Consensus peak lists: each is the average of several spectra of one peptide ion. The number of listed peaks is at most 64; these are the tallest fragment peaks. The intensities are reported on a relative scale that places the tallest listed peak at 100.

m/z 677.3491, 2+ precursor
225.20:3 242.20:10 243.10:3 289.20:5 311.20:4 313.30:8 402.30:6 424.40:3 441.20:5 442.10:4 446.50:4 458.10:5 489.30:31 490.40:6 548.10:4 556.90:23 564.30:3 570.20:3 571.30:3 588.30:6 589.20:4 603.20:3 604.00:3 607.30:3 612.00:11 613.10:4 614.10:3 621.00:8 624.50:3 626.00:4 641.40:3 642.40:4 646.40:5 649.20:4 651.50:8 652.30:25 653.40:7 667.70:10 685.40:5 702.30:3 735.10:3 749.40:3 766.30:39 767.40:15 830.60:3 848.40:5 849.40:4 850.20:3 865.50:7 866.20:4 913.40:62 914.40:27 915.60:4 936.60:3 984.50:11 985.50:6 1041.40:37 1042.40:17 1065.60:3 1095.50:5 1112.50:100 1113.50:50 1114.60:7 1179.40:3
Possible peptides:
1. LQAGAFNYSLNR 0.99
PTMs: none
Formula: C60H92N18O18
Monoisotopic mass: 1352.6837 Da
Cleavages seen: 9 of 11
From protein: Antigen 43 (flu, P39180)
Taxon: Escherichia coli
Fragment annotation: [(289.20, "y2"), (402.30, "y3"), (489.30, "y4"), (652.30, "y5"), (766.30, "y6"), (913.40, "y7"), (984.50, "y8"), (1041.40, "y9"), (1112.50, "y10"), (556.90, "y10^2+"), (242.20, "b2"), (313.30, "b3"), (441.20, "b5"), (588.30, "b6"), (702.30, "b7"), (865.50, "b8"), (1065.60, "b10"), (749.40, "y6-NH3"), (1095.50, "y10-NH3"), (612.00, "y11-H2O^2+"), (225.20, "b2-NH3"), (570.20, "b6-H2O"), (571.30, "b6-NH3"), (685.40, "b7-NH3"), (848.40, "b8-NH3"), (490.40, "y4 M+1"), (653.40, "y5 M+1"), (767.40, "y6 M+1"), (849.40, "b8-NH3 M+1"), (914.40, "y7 M+1"), (985.50, "y8 M+1"), (1042.40, "y9 M+1"), (1113.50, "y10 M+1")]

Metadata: Sample origin: Escherichia coli. The method of fragmentation was CID. Fragments were measured at unit resolution, so match them within 0.5 m/z.